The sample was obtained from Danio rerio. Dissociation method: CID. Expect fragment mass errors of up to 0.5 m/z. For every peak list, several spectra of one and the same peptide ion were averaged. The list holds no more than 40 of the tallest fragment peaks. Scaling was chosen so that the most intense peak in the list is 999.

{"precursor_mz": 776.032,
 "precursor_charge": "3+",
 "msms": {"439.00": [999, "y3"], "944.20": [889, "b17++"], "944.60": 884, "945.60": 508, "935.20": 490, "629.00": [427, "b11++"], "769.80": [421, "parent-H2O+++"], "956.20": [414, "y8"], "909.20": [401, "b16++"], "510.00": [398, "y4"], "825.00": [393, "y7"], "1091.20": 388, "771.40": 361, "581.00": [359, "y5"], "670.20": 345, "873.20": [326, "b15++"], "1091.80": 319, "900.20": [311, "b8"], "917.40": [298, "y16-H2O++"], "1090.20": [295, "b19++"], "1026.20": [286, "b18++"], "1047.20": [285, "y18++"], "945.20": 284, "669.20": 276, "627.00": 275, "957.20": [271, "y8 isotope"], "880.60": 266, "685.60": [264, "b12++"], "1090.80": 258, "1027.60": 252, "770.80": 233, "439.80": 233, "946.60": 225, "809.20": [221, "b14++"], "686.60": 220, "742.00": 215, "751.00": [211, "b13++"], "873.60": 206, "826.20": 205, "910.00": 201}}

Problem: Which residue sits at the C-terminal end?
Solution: The residue is lysine (K).

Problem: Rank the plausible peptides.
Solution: MTIEKPAELDELMDEAAYEK
Assignment confidence: 99%
Lower-ranked matches: none close

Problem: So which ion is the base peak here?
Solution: Ion y3 is the peak at m/z 439.00: the last 3 residues (YEK), charge 1+.

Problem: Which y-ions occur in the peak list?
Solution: y3, y4, y5, y7, y8 and y18.

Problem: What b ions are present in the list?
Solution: b8, b11, b12, b13, b14, b15, b16, b17, b18 and b19.